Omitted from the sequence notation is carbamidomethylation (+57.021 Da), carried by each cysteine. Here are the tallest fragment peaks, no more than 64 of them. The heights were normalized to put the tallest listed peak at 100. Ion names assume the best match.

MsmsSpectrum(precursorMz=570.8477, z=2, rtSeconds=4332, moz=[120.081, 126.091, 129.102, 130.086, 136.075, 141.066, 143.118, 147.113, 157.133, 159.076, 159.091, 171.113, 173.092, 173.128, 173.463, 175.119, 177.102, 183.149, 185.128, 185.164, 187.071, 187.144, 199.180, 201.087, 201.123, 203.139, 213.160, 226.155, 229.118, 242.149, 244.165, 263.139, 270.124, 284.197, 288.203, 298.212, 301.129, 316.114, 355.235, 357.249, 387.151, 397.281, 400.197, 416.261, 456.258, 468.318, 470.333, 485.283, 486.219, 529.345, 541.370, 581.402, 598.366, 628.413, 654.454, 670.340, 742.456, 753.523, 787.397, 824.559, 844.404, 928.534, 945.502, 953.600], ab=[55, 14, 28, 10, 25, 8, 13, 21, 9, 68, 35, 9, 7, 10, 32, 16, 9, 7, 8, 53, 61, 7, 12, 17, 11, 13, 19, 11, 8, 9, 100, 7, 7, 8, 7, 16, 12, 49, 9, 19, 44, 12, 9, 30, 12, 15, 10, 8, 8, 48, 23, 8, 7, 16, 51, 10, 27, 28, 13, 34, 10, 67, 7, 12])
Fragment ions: 159.09 = immonium W; 175.12 = y1; 185.16 = a2; 213.16 = b2; 242.15 = int. LGA; 288.20 = y2; 355.24 = int. LGAL; 400.20 = int. VWN; 416.26 = y4; 456.26 = y8-NH3++; 529.35 = y5; 628.41 = y6; 742.46 = y7; 928.53 = y8
Sequence: IVWNVLGALR - near certain, 99%
Theoretical neutral mass: 1139.6815 Da
Backbone bonds with an ion: 7 of 9
Measured neutral mass: 1139.681 Da
Residues whose order the peaks leave open: I1-V2, G7-A8

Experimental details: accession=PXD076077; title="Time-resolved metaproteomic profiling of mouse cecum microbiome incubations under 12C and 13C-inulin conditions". Cleavage enzyme: trypsin. The instrument was Orbitrap Fusion, and the fragmentation method was HCD.